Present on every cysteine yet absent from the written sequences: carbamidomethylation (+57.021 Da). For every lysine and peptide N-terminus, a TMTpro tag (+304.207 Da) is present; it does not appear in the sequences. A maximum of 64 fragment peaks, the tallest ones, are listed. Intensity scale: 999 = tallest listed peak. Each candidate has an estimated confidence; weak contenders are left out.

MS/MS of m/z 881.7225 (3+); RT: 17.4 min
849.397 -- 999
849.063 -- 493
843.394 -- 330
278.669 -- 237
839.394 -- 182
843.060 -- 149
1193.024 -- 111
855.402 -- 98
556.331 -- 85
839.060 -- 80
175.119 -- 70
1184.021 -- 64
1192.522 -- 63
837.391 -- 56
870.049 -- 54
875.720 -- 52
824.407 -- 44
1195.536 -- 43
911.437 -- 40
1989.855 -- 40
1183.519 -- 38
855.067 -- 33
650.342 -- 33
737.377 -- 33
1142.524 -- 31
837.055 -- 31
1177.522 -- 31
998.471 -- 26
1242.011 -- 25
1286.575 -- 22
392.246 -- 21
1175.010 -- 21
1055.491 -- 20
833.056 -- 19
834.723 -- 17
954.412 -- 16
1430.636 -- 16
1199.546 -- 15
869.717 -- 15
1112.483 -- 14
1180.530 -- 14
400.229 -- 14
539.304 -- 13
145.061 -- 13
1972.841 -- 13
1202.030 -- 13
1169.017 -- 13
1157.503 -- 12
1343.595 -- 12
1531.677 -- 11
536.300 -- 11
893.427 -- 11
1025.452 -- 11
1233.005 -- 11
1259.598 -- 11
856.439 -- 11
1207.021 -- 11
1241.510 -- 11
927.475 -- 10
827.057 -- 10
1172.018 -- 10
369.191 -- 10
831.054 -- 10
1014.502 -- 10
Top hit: SSGNSSSSGSGSGSTSAGSSS(+79.97)PGARR
Confidence in the match: 85%
Next best: SSGNSSSSGSGSGSTSAGSS(+79.97)SPGARR (5%); SSGNSSSSGSGSGSTSAGS(+79.97)SSPGARR (5%)
The fragments leave the site open.
Modifications: phosphorylation on S21; Chemical formula: C90[13C]7H165N34[15N]2O48P; Mass error: -1.3 ppm; Explained intensity: 60%; Backbone bonds with an ion: 18 of 25; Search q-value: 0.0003; From protein: Aspartyl/asparaginyl beta-hydroxylase (ASPH, Q12797)
Matched peaks (top candidate):
175.119  y1
556.331  y5
278.669  y5^2
954.412  y9
1025.452  y10
1112.483  y11
392.246  b1
536.300  b3
650.342  b4
737.377  b5
824.407  b6
911.437  b7
998.471  b8
1055.491  b9
1142.524  b10
1199.546  b11
1286.575  b12
1343.595  b13
1430.636  b14
1531.677  b15
539.304  y5-NH3
856.439  y9-H3PO4
927.475  y10-H3PO4
1014.502  y11-H3PO4
1259.598  y14-H3PO4
893.427  b7-H2O
1989.855  b21-H3PO4
849.063  precursor-H3PO4^3
875.720  precursor-H2O^3
849.397  precursor-H3PO4^3+i

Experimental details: The biological material was derived from Homo sapiens. Sample details: run type: fraction series; extract: Fe-NTA phosphopeptide enrichment; fraction: 9. Digestion was done with trypsin. Fragmentation: HCD; instrument: Orbitrap Ascend.